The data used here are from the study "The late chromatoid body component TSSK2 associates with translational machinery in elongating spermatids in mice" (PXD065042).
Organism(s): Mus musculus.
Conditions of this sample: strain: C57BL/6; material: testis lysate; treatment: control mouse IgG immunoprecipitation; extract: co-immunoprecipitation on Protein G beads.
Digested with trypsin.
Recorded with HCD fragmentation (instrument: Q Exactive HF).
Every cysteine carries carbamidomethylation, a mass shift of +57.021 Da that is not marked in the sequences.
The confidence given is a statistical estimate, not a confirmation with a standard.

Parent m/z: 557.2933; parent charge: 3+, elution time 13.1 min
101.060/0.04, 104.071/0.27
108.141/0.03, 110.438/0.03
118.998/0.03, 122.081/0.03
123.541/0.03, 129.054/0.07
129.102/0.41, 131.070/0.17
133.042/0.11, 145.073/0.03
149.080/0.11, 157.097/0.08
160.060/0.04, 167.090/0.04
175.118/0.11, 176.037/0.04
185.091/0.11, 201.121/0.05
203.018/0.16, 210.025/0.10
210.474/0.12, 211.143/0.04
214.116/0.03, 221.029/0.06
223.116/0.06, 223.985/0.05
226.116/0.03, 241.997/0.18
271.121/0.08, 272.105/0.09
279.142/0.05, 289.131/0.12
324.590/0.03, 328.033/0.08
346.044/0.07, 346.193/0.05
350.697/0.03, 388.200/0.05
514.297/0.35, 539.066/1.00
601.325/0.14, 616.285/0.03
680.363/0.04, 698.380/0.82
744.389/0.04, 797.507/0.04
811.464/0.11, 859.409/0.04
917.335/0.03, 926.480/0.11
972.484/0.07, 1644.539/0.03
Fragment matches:
| m/z | ion |
|---|---|
| 175.118 | y_1 |
| 514.297 | y_4 |
| 601.325 | y_5 |
| 698.380 | y_6 |
| 811.464 | y_7 |
| 926.480 | y_8 |
| 289.131 | b_2 |
| 145.073 | b_2^2 |
| 388.200 | b_3 |
| 616.285 | b_5 |
| 744.389 | b_6 |
| 859.409 | b_7 |
| 972.484 | b_8 |
| 680.363 | y_6-H2O |
| 271.121 | b_2-H2O |
| 272.105 | b_2-NH3 |
| 133.042 | a_1 |
Possible peptides:
1) CKVNNKDLPSPIER (confidence 98%)
Mods: only the fixed ones
Calculated mass: 1668.8617 Da
Mass error: -2.2 ppm
Bonds covered: 9 of 13
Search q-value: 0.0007
Order not shown by the fragments: C1-K2, P11-E13